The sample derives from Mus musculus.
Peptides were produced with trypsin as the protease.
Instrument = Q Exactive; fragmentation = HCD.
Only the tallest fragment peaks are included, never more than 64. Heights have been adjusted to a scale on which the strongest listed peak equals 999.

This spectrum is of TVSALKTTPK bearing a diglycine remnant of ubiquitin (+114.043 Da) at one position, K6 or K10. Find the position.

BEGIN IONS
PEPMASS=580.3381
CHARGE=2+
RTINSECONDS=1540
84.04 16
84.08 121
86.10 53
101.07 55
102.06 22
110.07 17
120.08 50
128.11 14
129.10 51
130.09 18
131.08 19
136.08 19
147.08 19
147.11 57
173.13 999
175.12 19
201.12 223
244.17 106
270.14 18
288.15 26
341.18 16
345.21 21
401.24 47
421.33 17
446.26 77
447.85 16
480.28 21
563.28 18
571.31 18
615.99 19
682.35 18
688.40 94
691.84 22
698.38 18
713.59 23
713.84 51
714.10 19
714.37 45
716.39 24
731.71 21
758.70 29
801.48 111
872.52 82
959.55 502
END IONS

The modified site is K6, giving TVSALK(+114.04)TTPK. Supporting ion data: y_1 at 147.11, y_2 at 244.17 and y_4 at 446.26. Fit: K6, not K10.

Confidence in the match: firm
Fragment annotation: [(84.08, "immonium K-NH3"), (86.10, "immonium L/I"), (129.10, "y_1-H2O"), (130.09, "y_1-NH3"), (147.11, "y_1"), (173.13, "a_2"), (201.12, "b_2"), (244.17, "y_2"), (270.14, "b_3-H2O"), (288.15, "b_3"), (341.18, "b_4-H2O"), (345.21, "y_3"), (401.24, "y_6++"), (446.26, "y_4"), (480.28, "y_8++"), (688.40, "y_5"), (801.48, "y_6"), (872.52, "y_7"), (959.55, "y_8")]